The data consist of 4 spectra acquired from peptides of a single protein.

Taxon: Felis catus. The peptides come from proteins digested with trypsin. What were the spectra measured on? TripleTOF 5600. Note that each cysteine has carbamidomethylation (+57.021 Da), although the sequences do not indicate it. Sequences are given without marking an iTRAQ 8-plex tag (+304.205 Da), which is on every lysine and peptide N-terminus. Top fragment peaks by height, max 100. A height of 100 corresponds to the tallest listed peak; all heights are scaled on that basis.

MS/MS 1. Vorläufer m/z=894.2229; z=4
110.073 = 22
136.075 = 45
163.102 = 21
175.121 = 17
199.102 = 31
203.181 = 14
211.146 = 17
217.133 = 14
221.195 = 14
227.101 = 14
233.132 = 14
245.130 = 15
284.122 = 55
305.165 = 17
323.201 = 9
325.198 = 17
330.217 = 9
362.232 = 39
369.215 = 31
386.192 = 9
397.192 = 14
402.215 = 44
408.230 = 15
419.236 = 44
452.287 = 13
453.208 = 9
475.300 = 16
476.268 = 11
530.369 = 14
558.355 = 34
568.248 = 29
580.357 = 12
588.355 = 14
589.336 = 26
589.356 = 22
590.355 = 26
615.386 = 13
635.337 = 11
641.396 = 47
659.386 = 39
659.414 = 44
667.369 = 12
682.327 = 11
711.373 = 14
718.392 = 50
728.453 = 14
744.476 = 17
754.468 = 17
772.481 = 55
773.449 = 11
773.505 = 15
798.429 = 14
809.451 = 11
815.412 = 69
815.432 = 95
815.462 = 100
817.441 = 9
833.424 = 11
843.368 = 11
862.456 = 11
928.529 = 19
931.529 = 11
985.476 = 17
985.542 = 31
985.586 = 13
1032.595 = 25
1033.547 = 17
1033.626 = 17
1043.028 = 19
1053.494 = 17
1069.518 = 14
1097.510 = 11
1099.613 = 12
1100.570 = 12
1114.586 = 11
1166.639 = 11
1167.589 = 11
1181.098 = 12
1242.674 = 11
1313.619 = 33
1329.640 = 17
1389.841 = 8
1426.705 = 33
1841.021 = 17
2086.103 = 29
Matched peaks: 815.432 -> y7; 772.481 -> b5; 284.122 -> internal PEG; 718.392 -> y6; 641.396 -> b4-H2O; 136.075 -> immonium Y; 419.236 -> y3; 659.414 -> b4; 402.215 -> y3-NH3; 362.232 -> b1; 558.355 -> b3; 985.542 -> y9; 589.336 -> y5; 1032.595 -> b7; 110.073 -> immonium H; 928.529 -> y8; 754.468 -> b5-H2O; 175.121 -> y1; 305.165 -> y2-NH3; 1841.021 -> b14; 408.230 -> y7++; 530.369 -> a3; 798.429 -> y7-NH3; 1099.613 -> b17++; 1114.586 -> y10; 453.208 -> internal SHVE
Proposed sequence: GPVTIPYPLFQSHVEDLYVEGLPEGIPFR
Est. probability: 0.99
Could also be: none

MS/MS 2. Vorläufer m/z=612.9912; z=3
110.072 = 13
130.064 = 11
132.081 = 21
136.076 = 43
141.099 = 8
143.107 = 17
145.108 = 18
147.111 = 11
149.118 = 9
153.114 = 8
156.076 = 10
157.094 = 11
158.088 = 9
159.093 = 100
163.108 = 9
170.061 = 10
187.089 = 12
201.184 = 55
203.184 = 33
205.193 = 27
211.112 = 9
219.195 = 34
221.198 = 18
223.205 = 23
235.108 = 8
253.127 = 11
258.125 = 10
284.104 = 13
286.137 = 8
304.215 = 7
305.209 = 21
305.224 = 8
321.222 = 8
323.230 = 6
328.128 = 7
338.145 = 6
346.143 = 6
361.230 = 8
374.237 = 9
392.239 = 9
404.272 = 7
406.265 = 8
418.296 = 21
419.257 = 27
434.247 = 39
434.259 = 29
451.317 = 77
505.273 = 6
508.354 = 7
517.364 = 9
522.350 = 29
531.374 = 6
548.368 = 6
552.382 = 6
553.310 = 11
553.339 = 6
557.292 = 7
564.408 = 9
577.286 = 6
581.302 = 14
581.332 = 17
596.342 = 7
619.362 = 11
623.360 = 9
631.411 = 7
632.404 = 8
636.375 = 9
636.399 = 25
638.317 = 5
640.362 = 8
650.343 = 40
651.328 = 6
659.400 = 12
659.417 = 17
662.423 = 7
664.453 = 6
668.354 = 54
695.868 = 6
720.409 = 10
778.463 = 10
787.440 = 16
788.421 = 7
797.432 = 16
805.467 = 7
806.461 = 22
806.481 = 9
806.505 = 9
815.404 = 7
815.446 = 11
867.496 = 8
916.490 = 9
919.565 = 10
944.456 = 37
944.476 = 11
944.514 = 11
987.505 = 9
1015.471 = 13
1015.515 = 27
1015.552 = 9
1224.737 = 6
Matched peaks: 159.093 -> immonium W; 451.317 -> y1; 668.354 -> b3; 650.343 -> b3-H2O; 434.259 -> b1; 522.350 -> y2; 1015.515 -> b6; 636.399 -> y3; 581.332 -> b2; 944.476 -> b5; 619.362 -> y3-NH3; 406.265 -> a1; 640.362 -> a3; 805.467 -> y4-NH3; 553.339 -> a2
Proposed sequence: EFSFEAWNAK
Est. probability: 0.99
Could also be: none

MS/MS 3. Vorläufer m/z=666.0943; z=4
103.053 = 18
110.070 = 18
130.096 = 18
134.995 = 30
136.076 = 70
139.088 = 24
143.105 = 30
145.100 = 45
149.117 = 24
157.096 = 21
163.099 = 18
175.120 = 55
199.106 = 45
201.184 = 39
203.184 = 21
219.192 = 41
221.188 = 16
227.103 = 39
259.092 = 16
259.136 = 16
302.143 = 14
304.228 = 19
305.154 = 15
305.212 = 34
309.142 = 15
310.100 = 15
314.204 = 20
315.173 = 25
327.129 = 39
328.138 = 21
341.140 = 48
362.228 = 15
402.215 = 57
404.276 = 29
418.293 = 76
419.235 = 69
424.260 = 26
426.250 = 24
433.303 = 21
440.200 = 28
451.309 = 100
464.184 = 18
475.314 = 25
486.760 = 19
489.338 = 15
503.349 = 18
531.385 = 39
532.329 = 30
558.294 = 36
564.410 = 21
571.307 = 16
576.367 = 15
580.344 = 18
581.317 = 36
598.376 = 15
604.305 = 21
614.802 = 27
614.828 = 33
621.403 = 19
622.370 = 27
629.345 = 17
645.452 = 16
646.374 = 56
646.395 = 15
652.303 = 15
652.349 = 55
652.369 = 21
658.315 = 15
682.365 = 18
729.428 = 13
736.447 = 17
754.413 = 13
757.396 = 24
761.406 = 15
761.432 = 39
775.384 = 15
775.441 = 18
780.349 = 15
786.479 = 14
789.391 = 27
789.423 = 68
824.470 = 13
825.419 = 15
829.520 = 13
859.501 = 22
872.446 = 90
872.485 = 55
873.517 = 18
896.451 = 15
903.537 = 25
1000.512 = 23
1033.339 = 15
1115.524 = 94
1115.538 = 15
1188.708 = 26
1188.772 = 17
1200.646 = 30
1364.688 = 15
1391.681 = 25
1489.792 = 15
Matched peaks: 872.446 -> y7; 136.076 -> immonium Y; 419.235 -> y3; 789.423 -> b4; 402.215 -> y3-NH3; 646.374 -> y5; 175.120 -> y1; 327.129 -> internal PND; 581.317 -> b2; 305.212 -> tag ion; 614.828 -> b8++; 532.329 -> y4; 1391.681 -> b9; 315.173 -> y5-NH3++; 757.396 -> y6-H2O; 1000.512 -> b6; 652.369 -> b3; 110.070 -> immonium H; 629.345 -> y5-NH3; 1115.538 -> b7
Proposed sequence: FEAHPNDLYVEGLPENIPFR
Est. probability: 0.99
Could also be: none

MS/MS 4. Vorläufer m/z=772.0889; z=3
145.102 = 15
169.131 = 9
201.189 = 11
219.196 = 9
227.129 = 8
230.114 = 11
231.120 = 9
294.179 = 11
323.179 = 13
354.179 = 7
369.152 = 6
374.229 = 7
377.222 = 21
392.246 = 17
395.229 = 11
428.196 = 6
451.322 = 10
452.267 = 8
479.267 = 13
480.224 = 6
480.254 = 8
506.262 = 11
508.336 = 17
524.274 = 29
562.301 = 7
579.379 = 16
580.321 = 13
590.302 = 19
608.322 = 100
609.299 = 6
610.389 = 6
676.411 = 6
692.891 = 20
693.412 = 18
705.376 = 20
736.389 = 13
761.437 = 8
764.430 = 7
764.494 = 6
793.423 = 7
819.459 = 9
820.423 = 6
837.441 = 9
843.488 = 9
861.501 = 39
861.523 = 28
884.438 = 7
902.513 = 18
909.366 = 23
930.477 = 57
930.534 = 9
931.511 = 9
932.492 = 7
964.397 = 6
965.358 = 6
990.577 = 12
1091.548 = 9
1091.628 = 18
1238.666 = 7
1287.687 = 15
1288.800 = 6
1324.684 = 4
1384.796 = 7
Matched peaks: 608.322 -> b3; 930.477 -> b6; 861.501 -> y6; 524.274 -> internal PPVTE; 705.376 -> b4; 692.891 -> y11++; 590.302 -> b3-H2O; 693.412 -> y4; 508.336 -> y2; 392.246 -> b1; 579.379 -> y3; 580.321 -> a3; 479.267 -> b2; 395.229 -> internal PPVT; 294.179 -> internal PPV; 451.322 -> y1; 354.179 -> internal PANA; 1384.796 -> y11; 1324.684 -> b10
Proposed sequence: SSEPPQPPVTEPANAGK
Est. probability: 0.99
Could also be: none

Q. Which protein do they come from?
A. General transcription factor IIi (GTF2I, A0ABI7YDT9).

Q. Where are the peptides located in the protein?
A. SSEPPQPPVTEPANAGK (327-343), GPVTIPYPLFQSHVEDLYVEGLPEGIPFR (381-409), FEAHPNDLYVEGLPENIPFR (495-514), EFSFEAWNAK (720-729).

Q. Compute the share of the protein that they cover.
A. They account for 76 of the protein's 999 residues (8%).